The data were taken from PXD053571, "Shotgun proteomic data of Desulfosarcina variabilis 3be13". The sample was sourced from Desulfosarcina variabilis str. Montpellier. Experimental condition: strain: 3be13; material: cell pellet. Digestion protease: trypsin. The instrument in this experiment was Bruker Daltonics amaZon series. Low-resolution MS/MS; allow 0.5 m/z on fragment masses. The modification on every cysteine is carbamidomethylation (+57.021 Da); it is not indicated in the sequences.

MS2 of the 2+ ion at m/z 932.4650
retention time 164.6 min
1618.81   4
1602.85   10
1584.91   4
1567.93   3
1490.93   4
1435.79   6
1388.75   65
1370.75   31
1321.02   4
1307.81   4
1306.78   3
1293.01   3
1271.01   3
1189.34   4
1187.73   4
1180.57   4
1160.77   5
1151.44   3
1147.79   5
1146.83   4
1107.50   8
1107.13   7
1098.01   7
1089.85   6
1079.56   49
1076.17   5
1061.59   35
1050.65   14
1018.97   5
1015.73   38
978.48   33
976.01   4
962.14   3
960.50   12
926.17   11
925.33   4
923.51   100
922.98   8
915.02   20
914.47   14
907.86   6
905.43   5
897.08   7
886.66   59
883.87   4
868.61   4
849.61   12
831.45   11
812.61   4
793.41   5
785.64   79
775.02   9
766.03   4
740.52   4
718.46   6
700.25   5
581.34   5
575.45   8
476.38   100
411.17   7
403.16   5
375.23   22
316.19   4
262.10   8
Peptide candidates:
1. EWIECMETPLVTISR, 0.99
Monoisotopic mass: 1862.8907 Da
Bond coverage: 11 of 14
Order not fixed by the main ion series: E1-W2, P9-L10, S14-R15
Interpreted peaks:
ion	m/z
y2	262.10
y3	375.23
y4	476.38
y5	575.45
y7	785.64
y8	886.66
y9	1015.73
y10	1146.83
y11	1306.78
y12	1435.79
y13(2+)	775.02
b2	316.19
b6	849.61
b7	978.48
b8	1079.56
b11	1388.75
b13	1602.85
y8-H2O	868.61
y13-H2O(2+)	766.03
b3-H2O	411.17
b5-H2O	700.25
b6-H2O	831.45
b7-H2O	960.50
b8-H2O	1061.59
b11-H2O	1370.75
b13-H2O	1584.91
precursor-H2O(2+)	923.51